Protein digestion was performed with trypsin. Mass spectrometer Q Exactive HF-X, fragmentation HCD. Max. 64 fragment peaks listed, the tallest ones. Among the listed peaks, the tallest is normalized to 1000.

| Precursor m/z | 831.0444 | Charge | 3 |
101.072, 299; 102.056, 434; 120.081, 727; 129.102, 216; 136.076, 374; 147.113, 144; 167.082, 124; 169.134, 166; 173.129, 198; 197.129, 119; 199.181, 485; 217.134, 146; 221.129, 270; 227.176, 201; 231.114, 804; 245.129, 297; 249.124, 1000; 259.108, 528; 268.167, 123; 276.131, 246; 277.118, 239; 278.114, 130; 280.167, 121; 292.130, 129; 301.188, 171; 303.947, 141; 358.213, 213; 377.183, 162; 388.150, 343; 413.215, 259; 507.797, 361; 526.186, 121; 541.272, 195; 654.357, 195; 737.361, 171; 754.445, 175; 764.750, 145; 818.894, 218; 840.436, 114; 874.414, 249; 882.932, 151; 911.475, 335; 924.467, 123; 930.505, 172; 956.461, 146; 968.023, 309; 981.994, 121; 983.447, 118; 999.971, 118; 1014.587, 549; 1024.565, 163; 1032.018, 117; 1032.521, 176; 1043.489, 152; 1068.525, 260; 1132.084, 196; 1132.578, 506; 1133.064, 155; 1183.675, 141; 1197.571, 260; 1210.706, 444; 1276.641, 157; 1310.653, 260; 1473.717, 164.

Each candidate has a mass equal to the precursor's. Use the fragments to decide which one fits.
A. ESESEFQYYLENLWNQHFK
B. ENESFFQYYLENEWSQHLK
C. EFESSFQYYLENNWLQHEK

The answer is C.

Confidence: confident
Marked peaks: Q immonium 101.072, a1 102.056, F immonium 120.081, y1-H2O 129.102, Y immonium 136.076, y1 147.113, a2 249.124, b2-H2O 259.108, b2 277.118, int(QY) 292.130, b3-H2O 388.150, y3 413.215, y4 541.272, y5 654.357, y11²⁺ 737.361, y12²⁺ 818.894, y6 840.436, y13-NH3²⁺ 874.414, y14²⁺ 956.461, y15²⁺ 999.971, y16²⁺ 1043.489, y8 1068.525, y9 1197.571, y10 1310.653, y11 1473.717